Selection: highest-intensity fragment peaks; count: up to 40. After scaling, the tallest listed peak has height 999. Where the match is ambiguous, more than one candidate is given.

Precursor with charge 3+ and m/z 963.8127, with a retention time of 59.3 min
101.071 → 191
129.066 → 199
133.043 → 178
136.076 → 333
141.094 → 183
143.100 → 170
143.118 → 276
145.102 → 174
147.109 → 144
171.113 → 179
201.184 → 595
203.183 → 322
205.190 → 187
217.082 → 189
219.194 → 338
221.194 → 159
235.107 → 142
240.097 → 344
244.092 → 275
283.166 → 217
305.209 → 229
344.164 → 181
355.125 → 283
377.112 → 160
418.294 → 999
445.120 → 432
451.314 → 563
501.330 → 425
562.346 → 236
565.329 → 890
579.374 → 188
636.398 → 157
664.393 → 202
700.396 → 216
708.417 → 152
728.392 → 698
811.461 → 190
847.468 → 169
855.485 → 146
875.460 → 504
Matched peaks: 101.071 = Q immonium | 133.043 = C(cam) immonium | 136.076 = Y immonium | 143.118 = internal LG-CO | 171.113 = internal LG | 217.082 = internal TD | 244.092 = internal DQ | 305.209 = tag ion | 377.112 = internal C[Carbamidomethyl]TD | 418.294 = b1 | 451.314 = y1 | 501.330 = b2-CH4SO | 562.346 = y2-NH3 | 565.329 = b2 | 579.374 = y2 | 664.393 = b3-CH4SO | 700.396 = a3 | 708.417 = y3 | 728.392 = b3 | 811.461 = b4-CH4SO | 847.468 = a4 | 855.485 = y4 | 875.460 = b4
Hits:
* [iTRAQ8plex]-LM[Oxidation]YFC[Carbamidomethyl]TDQLGLEQDFEQK[iTRAQ8plex] [strong]
Elemental formula: C114[13C]14H197N29[15N]2O40S2; Monoisotopic mass: 2888.4186 Da; Error: -0.8 ppm; Intensity explained: 64%; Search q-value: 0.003; Observed mass: 2888.416 Da

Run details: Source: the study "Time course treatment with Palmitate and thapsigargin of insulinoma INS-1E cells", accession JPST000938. The sample was taken from Rattus rattus. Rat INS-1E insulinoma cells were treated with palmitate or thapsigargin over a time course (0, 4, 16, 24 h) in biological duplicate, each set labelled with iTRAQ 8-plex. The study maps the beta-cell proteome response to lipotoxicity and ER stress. Conditions of this sample: material: INS-1E insulinoma cells; strain: INS-1E. The digest was prepared with trypsin. Spectra from LTQ Orbitrap Velos, fragmentation method HCD.